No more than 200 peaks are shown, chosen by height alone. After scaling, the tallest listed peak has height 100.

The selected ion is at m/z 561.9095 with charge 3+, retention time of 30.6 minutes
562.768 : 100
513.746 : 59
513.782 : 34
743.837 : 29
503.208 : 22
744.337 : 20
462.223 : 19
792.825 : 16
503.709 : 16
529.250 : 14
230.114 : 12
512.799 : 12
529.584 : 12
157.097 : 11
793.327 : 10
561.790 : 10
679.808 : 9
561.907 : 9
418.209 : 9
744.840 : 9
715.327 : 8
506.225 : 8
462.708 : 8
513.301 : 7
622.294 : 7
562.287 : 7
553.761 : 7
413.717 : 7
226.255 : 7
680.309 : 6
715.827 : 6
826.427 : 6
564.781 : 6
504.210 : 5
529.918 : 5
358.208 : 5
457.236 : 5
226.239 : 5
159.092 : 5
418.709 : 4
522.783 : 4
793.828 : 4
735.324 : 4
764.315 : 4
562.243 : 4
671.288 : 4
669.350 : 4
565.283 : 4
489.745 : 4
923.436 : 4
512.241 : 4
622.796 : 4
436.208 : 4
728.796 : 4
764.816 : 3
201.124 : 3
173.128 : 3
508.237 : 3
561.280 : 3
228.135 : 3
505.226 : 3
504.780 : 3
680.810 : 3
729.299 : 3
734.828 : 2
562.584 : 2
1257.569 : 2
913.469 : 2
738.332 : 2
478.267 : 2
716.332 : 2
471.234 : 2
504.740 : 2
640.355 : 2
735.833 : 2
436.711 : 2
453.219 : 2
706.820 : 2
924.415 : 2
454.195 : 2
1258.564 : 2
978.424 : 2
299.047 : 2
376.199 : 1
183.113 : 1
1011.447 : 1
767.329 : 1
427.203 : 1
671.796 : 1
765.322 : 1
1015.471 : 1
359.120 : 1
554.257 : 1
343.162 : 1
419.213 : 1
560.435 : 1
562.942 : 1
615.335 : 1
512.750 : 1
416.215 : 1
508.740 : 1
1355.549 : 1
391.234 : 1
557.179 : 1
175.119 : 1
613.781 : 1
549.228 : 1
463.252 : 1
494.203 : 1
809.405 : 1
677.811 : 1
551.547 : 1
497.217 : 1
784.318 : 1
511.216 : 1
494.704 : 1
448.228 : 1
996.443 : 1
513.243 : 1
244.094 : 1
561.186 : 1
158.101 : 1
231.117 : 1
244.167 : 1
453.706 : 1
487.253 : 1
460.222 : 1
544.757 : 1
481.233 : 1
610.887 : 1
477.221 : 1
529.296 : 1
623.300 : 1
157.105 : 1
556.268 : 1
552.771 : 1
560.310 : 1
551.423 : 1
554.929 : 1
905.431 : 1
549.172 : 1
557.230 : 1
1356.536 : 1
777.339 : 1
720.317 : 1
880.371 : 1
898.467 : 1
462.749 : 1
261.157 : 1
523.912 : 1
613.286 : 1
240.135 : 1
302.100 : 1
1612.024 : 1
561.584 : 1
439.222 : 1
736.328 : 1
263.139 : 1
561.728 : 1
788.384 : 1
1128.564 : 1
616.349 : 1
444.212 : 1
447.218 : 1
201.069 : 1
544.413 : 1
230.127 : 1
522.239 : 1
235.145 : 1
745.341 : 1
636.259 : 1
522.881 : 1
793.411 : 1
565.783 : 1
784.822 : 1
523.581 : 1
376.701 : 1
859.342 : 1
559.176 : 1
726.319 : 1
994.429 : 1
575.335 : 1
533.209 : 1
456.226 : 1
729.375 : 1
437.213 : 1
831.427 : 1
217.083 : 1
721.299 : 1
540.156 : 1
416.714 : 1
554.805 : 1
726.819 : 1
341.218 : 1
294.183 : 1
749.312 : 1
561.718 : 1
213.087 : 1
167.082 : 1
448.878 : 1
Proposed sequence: VGADDLS(ph)DSEKEKPN (confidence 0.90); or VGADDLSDS(ph)EKEKPN (confidence 0.05)
Elemental formula: C65H107N18O32P | Calculated monoisotopic mass: 1682.7036 Da | Precursor mass error: +1.8 ppm | Intensity explained: 33% | Bond coverage: 9 of 14 | Order taken from the database: D5-L6, S7-D8, S9-K11, P14-N15
Assigned peaks, taking the likeliest candidate: 743.837: y_14-H3PO4++, 744.337: y_14-H3PO4++ 13C, 792.825: y_14++, 529.250: p-H3PO4+++, 230.114: y_2, 529.584: p-H3PO4+++ 13C, 157.097: b_2, 793.327: y_14++ 13C, 679.808: y_12-H3PO4++, 561.907: p+++, 744.840: y_14-H3PO4++ 13C2, 715.327: y_13-H3PO4++, 622.294: y_11-H3PO4++, 680.309: y_12-H3PO4++ 13C, 715.827: y_13-H3PO4++ 13C, 564.781: y_10-H3PO4++, 529.918: p-H3PO4+++ 13C2, 358.208: y_3, 793.828: y_14++ 13C2, 764.315: y_13++, 562.243: p+++ 13C, 671.288: y_11++, 565.283: y_10-H3PO4++ 13C, 622.796: y_11-H3PO4++ 13C, 728.796: y_12++, 764.816: y_13++ 13C, 508.237: y_9-H3PO4++, 228.135: b_3, 680.810: y_12-H3PO4++ 13C2, 729.299: y_12++ 13C, 716.332: y_13-H3PO4++ 13C2, 767.329: b_14-H2O++, 671.796: y_11++ 13C, 765.322: y_13++ 13C2, 1015.471: y_9-H3PO4, 359.120: int. GADD, 343.162: b_4, 416.215: y_7++, 508.740: y_9-H3PO4++ 13C, 784.318: y_14-NH3++, 244.094: int. GAD, 158.101: b_2 13C, 231.117: y_2 13C, 487.253: y_4, 623.300: y_11-H3PO4++ 13C2, 557.230: y_9++, 302.100: int. ADD, 1128.564: y_10-H3PO4, 745.341: y_14-H3PO4++ 13C3, 565.783: y_10-H3PO4++ 13C2, 784.822: y_14-NH3++ 13C, 831.427: y_7, 416.714: y_7++ 13C, 213.087: y_2-NH3

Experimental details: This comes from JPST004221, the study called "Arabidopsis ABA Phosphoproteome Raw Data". The sample comes from Arabidopsis thaliana. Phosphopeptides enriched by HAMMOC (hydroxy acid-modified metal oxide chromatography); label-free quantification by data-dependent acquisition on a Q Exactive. Conditions of this sample: strain: Col-0; genotype: wild type; material: shoot; treatment: abscisic acid (ABA); dose: 50 µM; time: 90 min; extract: phosphopeptide enrichment (HAMMOC). The proteins had been digested by trypsin. How were the spectra acquired? On Q Exactive, using HCD.